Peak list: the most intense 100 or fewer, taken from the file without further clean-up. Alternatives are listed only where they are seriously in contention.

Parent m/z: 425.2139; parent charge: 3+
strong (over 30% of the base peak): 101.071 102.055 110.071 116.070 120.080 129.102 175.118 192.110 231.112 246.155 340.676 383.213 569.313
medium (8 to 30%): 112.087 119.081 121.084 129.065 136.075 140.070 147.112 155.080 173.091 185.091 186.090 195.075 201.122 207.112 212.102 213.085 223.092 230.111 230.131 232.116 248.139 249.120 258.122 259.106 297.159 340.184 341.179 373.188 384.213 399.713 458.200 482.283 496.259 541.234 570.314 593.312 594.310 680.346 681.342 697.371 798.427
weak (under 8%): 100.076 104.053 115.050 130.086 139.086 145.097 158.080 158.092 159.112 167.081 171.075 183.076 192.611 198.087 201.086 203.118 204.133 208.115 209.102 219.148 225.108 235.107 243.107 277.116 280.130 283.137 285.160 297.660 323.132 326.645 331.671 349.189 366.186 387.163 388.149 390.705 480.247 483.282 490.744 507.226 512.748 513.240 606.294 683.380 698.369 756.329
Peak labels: 175.118 y1 +R; 246.155 y2 +A; 383.213 y3 +H; 192.110 y3 2+; 482.283 y4 +V; 569.313 y5 +S; 285.160 y5 2+; 697.371 y6 +Q; 349.189 y6 2+; 399.713 y7 2+ +T; 158.092 y1-NH3; 366.186 y3-NH3; 680.346 y6-NH3; 340.184 y6-H2O 2+; 340.676 y6-NH3 2+; 390.705 y7-H2O 2+; 490.744 y9-H2O 2+; 258.122 b2-H2O; 259.106 b2-NH3; 387.163 b3-H2O; 388.149 b3-NH3; 458.200 b4-H2O; 101.071 a1; 248.139 a2; 145.097 AT-CO internal; 155.080 AT-H2O internal; 173.091 AT internal; 183.076 EA-H2O internal; 201.086 EA internal; 209.102 HA internal; 212.102 TQ-H2O internal; 230.111 TQ internal; 249.120 FE-CO internal; 277.116 FE internal; 102.055 imm(E); 110.071 imm(H); 112.087 imm(R-NH3); 120.080 imm(F); 121.084 imm(F) 13C; 192.611 y3 2+ 13C; 341.179 y6-NH3 2+ 13C; 384.213 y3 13C; 483.282 y4 13C; 570.314 y5 13C; 698.369 y6 13C
Proposed peptides:
1. QFEATQSVHAR, probability 0.99
Mods: none
Elemental formula: C54H84N18O18
Share of listed intensity explained: 58%
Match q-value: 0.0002
Protein match: Putative regulatory protein FmdB zinc ribbon domain-containing protein (NITMOv2_1099, A0A0K2G9B5)
Protein positions: 14-24
Measured neutral mass: 1272.620 Da
Order not shown by the fragments: Q1-A4

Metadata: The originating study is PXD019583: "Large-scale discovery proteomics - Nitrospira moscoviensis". The sample was sourced from Nitrospira moscoviensis. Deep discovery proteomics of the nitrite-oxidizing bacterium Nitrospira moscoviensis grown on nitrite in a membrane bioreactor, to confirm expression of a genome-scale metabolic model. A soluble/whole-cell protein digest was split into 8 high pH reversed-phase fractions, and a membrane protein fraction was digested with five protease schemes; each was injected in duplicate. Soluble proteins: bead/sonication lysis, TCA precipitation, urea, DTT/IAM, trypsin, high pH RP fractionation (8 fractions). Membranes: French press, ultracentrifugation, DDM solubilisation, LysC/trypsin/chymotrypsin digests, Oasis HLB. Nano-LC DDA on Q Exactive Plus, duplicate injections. The enzyme used for digestion was trypsin.